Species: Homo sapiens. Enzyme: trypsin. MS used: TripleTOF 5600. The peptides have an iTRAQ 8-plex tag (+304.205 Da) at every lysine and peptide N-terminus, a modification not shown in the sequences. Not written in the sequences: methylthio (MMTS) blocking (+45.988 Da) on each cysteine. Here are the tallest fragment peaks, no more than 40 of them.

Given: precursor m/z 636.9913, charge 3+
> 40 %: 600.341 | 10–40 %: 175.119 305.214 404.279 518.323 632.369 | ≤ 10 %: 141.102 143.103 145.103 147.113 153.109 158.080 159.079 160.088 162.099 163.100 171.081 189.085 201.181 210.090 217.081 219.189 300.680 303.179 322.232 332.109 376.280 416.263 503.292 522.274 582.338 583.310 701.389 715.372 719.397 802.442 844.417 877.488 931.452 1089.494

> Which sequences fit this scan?
VNNSTGTSEDPSLQR
Posterior probability: 99%
Competing matches: none in contention

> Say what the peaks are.
175.119 y1
189.085 int ST
217.081 int SE
300.680 y5++
303.179 y2
305.214 whole tag
332.109 int SED
376.280 a1
404.279 b1
416.263 y3
503.292 y4
518.323 b2
582.338 y5-H2O
583.310 y5-NH3
600.341 y5
632.369 b3
701.389 b4-H2O
715.372 y6
719.397 b4
802.442 b5-H2O
844.417 y7
931.452 y8

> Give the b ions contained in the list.
b1, b2, b3 and b4.